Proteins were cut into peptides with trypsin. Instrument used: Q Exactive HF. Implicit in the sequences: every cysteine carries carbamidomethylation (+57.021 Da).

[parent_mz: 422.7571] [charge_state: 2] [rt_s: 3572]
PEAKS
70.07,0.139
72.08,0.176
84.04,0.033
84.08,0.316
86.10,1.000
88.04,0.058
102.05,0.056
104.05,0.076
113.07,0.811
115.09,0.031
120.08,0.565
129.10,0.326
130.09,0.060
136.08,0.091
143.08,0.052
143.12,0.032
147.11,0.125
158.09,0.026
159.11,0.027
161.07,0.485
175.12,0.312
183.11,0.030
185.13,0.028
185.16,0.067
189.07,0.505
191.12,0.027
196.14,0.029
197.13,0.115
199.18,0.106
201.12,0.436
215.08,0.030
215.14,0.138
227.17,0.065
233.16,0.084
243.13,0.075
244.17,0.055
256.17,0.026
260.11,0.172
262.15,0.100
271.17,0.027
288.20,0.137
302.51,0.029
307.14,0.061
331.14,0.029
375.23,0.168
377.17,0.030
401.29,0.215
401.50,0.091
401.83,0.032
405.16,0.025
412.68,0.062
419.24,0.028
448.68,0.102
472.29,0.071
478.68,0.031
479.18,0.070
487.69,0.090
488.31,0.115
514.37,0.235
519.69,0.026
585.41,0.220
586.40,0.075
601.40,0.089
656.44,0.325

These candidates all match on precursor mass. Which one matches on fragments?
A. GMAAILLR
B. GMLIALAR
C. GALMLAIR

Answer: A (GMAAILLR). The number of matched b and y ions is 9 for A, 3 for B and 2 for C.

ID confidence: 99%
Peak labels:
- immonium L/I, 86.10
- immonium M, 104.05
- internal AA-28, 115.09
- internal AA, 143.08
- y(1)-17, 158.09
- a(2), 161.07
- y(1), 175.12
- internal AI, 185.13
- b(2), 189.07
- internal IL-28, 199.18
- internal IL, 227.17
- internal AAI, 256.17
- b(3), 260.11
- y(2)-17, 271.17
- y(2), 288.20
- b(4), 331.14
- y(3), 401.29
- y(4), 514.37
- y(5), 585.41
- y(6), 656.44